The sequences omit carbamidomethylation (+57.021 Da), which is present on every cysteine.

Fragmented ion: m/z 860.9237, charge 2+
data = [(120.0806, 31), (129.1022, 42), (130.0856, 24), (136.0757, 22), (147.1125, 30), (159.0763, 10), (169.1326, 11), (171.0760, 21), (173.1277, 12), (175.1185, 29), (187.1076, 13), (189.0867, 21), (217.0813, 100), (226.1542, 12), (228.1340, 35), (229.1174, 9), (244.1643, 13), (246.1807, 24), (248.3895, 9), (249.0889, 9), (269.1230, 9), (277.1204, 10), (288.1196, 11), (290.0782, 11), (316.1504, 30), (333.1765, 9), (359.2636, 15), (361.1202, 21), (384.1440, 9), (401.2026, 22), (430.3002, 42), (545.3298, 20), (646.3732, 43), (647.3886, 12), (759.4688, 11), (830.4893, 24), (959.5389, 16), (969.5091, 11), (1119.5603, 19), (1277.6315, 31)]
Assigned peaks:
y1+ +K: 147.1125
y2+ +V: 246.1807
y3+ +L: 359.2636
y4+ +A: 430.3002
y5+ +D: 545.3298
y6+ +T: 646.3732
y7+ +I: 759.4688
y8+ +A: 830.4893
y9+ +E: 959.5389
y10+ +C: 1119.5603
y12+ +GT: 1277.6315
b2+ +TD: 217.0813
b3+ +V: 316.1504
y1-H2O+: 129.1022
y1-NH3+: 130.0856
a2+: 189.0867
internal GT: 159.0763
internal VQ: 228.1340
internal TDA: 288.1196
internal CE: 290.0782
internal AITD: 401.2026
Candidate: TDVQGTCEAITDALVK [confident]
Modifications: only the fixed ones | Formula: C71H121N19O28S | Monoisotopic mass: 1719.8349 Da | Explained intensity: 68% | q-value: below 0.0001 | Stretches of unproven order: T1-D2, G5-T6

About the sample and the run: The study's record names Candida albicans and Proteus mirabilis HI4320. The sample: strain: HI4320; medium: KBM cell culture medium; treatment: none (unconditioned medium); time: 5 h. The digestion used trypsin. Measured on Q Exactive HF.